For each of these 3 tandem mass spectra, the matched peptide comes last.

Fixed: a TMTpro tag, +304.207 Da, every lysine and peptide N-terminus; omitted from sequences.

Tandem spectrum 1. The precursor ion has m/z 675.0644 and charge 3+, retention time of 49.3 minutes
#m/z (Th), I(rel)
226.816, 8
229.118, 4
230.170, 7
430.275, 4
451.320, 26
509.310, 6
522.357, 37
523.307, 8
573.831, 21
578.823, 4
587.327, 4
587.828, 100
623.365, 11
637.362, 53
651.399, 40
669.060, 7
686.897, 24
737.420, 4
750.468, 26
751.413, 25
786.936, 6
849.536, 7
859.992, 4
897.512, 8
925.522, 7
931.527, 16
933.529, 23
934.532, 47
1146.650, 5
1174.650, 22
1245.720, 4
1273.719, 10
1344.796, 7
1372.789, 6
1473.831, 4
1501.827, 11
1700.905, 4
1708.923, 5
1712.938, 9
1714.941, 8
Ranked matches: {"RIQNAGTEVVEAK": 0.99}
Marked peaks: 451.320 is y1 | 522.357 is y2 | 651.399 is y3 | 750.468 is y4 | 849.536 is y5 | 523.307 is b7(2+) | 1174.650 is b8 | 587.828 is b8(2+) | 1273.719 is b9 | 637.362 is b9(2+) | 1372.789 is b10 | 686.897 is b10(2+) | 1501.827 is b11 | 751.413 is b11(2+) | 786.936 is b12(2+) | 578.823 is b8-18(2+) | 1146.650 is a8 | 1245.720 is a9 | 1344.796 is a10 | 1473.831 is a11 | 669.060 is p-18(3+) | 229.118 is int(EV)

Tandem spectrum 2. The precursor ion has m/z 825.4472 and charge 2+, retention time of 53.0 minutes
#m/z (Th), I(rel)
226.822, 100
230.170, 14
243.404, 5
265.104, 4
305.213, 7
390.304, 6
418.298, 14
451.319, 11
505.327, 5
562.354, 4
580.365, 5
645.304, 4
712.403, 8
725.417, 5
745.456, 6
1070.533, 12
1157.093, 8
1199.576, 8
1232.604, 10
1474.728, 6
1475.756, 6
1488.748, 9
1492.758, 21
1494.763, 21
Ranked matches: {"LSGYTEDEK": 0.99}
Marked peaks: 451.319 is y1 | 580.365 is y2 | 1232.604 is y8 | 418.298 is b1 | 505.327 is b2 | 562.354 is b3 | 725.417 is b4 | 1070.533 is b7 | 1199.576 is b8 | 390.304 is a1 | 305.213 is whole tag

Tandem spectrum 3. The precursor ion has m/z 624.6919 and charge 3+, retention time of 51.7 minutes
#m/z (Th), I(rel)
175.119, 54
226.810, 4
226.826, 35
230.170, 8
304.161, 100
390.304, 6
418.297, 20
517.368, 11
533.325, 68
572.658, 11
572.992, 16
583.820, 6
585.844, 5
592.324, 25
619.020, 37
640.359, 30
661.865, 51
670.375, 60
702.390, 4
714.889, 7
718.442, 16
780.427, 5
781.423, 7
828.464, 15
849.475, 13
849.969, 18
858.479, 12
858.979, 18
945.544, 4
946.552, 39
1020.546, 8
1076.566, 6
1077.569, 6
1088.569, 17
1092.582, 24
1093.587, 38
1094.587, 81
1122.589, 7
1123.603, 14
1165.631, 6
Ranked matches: {"LDPVIGRDEEIRR": 0.90}
Marked peaks: 175.119 is y1 | 702.390 is y5 | 670.375 is y11(2+) | 418.297 is b1 | 533.325 is b2 | 585.844 is b8(2+) | 714.889 is b10(2+) | 849.475 is b12(2+) | 661.865 is y11-17(2+) | 390.304 is a1 | 619.020 is p-17(3+) | 849.969 is b12(2+) iso1

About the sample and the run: The peptides result from digestion with trypsin. Source instrument: Orbitrap Fusion Lumos.